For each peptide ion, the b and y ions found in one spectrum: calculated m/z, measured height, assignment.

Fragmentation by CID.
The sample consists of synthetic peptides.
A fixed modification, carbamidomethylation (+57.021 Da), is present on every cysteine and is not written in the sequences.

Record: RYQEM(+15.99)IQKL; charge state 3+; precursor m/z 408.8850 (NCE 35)
132.102|11 (y(1)+),
224.619|6 (b(3)++),
251.173|8 (y(4)++),
260.197|34 (y(2)+),
289.140|9 (b(4)++),
320.172|13 (b(2)+),
324.691|25 (y(5)++),
362.658|100 (b(5)++),
388.255|49 (y(3)+),
389.212|19 (y(6)++),
419.200|11 (b(6)++),
448.230|23 (b(3)+),
453.242|2 (y(7)++),
483.229|26 (b(7)++),
501.340|53 (y(4)+),
547.277|66 (b(8)++),
577.273|19 (b(4)+),
648.375|9 (y(5)+),
724.308|26 (b(5)+),
777.417|4 (y(6)+),
837.392|4 (b(6)+),
965.451|15 (b(7)+)

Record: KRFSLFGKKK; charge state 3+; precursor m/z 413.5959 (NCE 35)
147.113|14 (y(1)+),
216.640|2 (b(3)++),
230.666|2 (y(4)++),
260.156|3 (b(4)++),
275.208|5 (y(2)+),
285.203|7 (b(2)+),
304.200|15 (y(5)++),
316.698|16 (b(5)++),
360.742|3 (y(6)++),
390.232|23 (b(6)++),
403.303|15 (y(3)+),
404.258|35 (y(7)++),
432.272|12 (b(3)+),
460.324|25 (y(4)+),
477.792|4 (y(8)++),
482.790|35 (b(8)++),
519.304|11 (b(4)+),
546.837|80 (b(9)++),
555.843|100 (y(9)++),
607.393|15 (y(5)+),
632.388|11 (b(5)+),
779.456|3 (b(6)+),
836.478|3 (b(7)+),
964.573|4 (b(8)+)

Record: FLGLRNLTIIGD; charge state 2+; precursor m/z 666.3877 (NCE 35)
261.160|2 (b(2)+),
304.150|23 (y(3)+),
318.181|2 (b(3)+),
407.750|1 (b(7)++),
417.234|6 (y(4)+),
458.274|4 (b(8)++),
507.801|3 (y(9)++),
514.816|58 (b(9)++),
518.282|12 (y(5)+),
536.311|5 (y(10)++),
571.358|71 (b(10)++),
587.366|9 (b(5)+),
592.854|5 (y(11)++),
599.869|45 (b(11)++),
631.366|6 (y(6)+),
701.409|3 (b(6)+),
745.409|2 (y(7)+),
814.493|18 (b(7)+),
901.510|4 (y(8)+),
915.541|21 (b(8)+),
1014.594|2 (y(9)+),
1028.625|100 (b(9)+),
1071.616|7 (y(10)+),
1141.709|5 (b(10)+)